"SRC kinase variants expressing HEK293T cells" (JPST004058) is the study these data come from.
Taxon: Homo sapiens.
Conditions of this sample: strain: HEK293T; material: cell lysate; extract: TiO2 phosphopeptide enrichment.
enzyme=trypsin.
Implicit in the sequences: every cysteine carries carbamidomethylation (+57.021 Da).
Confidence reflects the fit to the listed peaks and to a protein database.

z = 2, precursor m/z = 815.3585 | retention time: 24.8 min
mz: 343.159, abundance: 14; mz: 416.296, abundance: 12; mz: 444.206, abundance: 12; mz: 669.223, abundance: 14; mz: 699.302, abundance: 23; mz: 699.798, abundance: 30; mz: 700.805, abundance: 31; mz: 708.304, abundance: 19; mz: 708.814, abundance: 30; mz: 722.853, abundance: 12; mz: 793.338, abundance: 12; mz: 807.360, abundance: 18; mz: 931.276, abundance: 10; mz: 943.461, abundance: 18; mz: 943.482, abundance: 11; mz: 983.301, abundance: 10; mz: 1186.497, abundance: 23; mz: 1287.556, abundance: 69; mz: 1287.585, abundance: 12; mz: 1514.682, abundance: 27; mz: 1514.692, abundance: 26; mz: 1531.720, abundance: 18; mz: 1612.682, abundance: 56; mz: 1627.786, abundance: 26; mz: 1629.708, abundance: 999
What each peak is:
1629.708 → precursor+
1287.556 → y9+
699.798 → y10-NH3++
1514.682 → y11+
699.302 → y10-H2O++
1186.497 → y8+
708.304 → y10++
343.159 → b3+
669.223 → b5-H2O+
416.296 → y3+
444.206 → b4+
943.482 → y7+
Best candidate: DVQTY[Phospho]Y[Phospho]GQVLKR, 99%
Molecular formula: C66H106N18O26P2; Monoisotopic mass: 1628.7001 Da; Intensity explained: 82%; Bond coverage: 6 of 11; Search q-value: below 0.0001; From protein: Arsenite methyltransferase (AS3MT, Q9HBK9); Protein positions: 12-23; Species: Homo sapiens; Precursor neutral mass: 1628.702 Da; Order taken from the database: Y6-V9, L10-R12